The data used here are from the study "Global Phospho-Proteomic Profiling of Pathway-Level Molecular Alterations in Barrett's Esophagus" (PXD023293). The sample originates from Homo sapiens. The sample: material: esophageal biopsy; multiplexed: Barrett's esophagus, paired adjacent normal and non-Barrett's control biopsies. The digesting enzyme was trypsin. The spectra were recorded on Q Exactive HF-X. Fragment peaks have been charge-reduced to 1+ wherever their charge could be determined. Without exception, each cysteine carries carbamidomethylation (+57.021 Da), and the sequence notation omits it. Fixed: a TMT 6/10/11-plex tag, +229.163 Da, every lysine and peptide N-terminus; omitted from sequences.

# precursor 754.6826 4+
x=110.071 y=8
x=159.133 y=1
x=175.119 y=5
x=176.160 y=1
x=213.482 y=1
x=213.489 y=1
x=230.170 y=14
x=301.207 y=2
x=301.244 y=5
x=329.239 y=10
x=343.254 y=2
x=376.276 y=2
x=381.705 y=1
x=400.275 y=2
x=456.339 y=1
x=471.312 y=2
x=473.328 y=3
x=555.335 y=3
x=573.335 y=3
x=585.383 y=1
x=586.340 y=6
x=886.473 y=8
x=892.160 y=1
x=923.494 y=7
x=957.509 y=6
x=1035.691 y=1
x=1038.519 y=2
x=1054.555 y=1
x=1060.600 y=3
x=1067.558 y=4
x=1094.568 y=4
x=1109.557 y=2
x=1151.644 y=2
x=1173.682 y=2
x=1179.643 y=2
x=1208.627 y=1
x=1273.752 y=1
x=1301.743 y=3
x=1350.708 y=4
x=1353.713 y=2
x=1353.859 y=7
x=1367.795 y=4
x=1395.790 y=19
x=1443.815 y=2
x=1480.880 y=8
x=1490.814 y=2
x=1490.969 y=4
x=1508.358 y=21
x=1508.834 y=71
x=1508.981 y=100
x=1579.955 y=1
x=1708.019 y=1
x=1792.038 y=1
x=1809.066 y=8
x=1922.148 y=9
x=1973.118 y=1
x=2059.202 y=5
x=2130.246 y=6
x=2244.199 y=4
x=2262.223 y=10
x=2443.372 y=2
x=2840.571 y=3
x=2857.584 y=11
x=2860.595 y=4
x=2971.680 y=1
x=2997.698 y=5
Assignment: LLEGEDAHLTQYKKEPVTTR 99%
Modified residues: only the fixed ones
Formula: C126[13C]12H226N31[15N]3O40
Calculated mass: 3014.7009 Da
Error: +0.1 ppm
Matched intensity: 24%
Bond coverage: 11 of 19
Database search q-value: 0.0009
From protein: Keratin, type I cytoskeletal 17 (KRT17, Q04695)
Position in protein: 387-406
Protein's organism: Homo sapiens
Order taken from the database: G4-D6, Y12-E15, P16-T19
Fragment ions:
precursor++	1508.358
intact tag	230.170
y12	1922.148
y11	1809.066
b6	886.473
immonium H	110.071
y14	2130.246
b7	957.509
y1	175.119
y13	2059.202
b8	1094.568
y5	573.335
b1	343.254
b15	2443.372
y11-NH3	1792.038
y10	1708.019
b3	585.383
b2	456.339
y9	1579.955